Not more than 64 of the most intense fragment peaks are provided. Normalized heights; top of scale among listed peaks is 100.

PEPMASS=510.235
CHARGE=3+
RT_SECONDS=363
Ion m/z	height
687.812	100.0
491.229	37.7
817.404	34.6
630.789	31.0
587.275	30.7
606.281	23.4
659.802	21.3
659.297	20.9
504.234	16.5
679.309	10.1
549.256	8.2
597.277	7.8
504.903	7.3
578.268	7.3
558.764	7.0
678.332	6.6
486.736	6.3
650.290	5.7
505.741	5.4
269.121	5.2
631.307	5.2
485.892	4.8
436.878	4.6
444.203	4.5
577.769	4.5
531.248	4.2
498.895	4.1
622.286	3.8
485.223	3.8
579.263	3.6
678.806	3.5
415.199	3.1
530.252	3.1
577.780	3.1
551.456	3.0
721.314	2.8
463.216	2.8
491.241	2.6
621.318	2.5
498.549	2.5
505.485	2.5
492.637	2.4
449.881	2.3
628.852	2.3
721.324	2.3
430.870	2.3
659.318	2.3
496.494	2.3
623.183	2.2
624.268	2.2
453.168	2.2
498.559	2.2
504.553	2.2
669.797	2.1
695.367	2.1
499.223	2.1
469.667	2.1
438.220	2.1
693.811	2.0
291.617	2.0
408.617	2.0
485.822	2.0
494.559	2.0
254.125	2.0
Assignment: GPGGSGGSGGYGGRSRY, high, 99%
Elemental formula: C62H93N23O23; Calculated monoisotopic mass: 1527.6815 Da; Matched intensity: 60%; From protein: Heterogeneous nuclear ribonucleoproteins A2/B1 (Hnrnpa2b1, O88569); Location: 337-353; Taxon: Mus musculus; Residues whose order the peaks leave open: G9-Y11, G12-Y17
Peaks accounted for: y15²⁺ at 687.812, y16³⁺ at 491.229, y13²⁺ at 630.789, y12²⁺ at 587.275, y14²⁺ isotope at 659.802, y14²⁺ at 659.297, precursor-H2O³⁺ at 504.234, y12-H2O²⁺ at 578.268, y11²⁺ at 558.764, y6-NH3 at 678.332, y9²⁺ at 486.736, y14-H2O²⁺ at 650.290, b4 at 269.121, y15-H2O²⁺ at 678.806, y10²⁺ at 530.252, y5-NH3 at 621.318, precursor-NH3³⁺ at 504.553, y6 at 695.367

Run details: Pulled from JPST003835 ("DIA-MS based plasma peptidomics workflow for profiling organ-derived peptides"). The analysed material came from Mus musculus. Recorded for this sample: material: kidney; extract: endogenous peptide extract. Protease treatment was omitted before the peptides were measured. The mass spectrometer was timsTOF HT.